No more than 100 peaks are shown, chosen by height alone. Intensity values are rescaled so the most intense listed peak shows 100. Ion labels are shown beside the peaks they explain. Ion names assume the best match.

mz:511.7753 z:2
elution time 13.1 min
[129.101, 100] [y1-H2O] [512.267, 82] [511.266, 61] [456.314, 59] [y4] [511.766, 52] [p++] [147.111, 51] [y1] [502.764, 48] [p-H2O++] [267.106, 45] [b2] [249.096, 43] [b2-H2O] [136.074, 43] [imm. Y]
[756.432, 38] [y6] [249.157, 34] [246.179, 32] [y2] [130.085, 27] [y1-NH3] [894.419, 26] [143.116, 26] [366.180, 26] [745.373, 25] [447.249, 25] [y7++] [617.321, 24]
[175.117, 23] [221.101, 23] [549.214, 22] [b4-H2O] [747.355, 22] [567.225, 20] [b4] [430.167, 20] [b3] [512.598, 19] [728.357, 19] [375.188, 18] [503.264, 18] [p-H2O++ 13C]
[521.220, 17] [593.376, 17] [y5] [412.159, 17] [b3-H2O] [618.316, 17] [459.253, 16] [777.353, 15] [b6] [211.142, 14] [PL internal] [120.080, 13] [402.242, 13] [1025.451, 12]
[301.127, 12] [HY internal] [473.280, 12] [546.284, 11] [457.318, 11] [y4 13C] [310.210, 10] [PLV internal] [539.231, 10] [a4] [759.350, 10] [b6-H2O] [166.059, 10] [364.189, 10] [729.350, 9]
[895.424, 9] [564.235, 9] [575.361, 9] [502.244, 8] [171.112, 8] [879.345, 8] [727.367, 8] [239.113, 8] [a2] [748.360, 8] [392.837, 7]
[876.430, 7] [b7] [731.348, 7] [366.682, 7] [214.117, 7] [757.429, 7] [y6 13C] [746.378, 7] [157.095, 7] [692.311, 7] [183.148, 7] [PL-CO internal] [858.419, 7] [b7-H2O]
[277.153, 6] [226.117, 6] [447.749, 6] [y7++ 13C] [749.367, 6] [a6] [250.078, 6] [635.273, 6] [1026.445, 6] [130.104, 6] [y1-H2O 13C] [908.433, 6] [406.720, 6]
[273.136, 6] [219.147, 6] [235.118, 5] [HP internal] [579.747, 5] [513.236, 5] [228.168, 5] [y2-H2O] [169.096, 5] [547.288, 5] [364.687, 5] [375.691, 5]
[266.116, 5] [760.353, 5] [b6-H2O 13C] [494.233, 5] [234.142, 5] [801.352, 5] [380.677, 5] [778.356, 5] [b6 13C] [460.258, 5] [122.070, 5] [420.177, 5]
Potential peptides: {"EHYHPLVK": "firm, 99%"}
Calculated monoisotopic mass: 1021.5345 Da | Explained intensity: 51% | Residues the ladder does not order: P5-L6

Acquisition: Digestion: trypsin. For these measurements the instrument was Orbitrap Exploris 480 and fragmentation was done by HCD.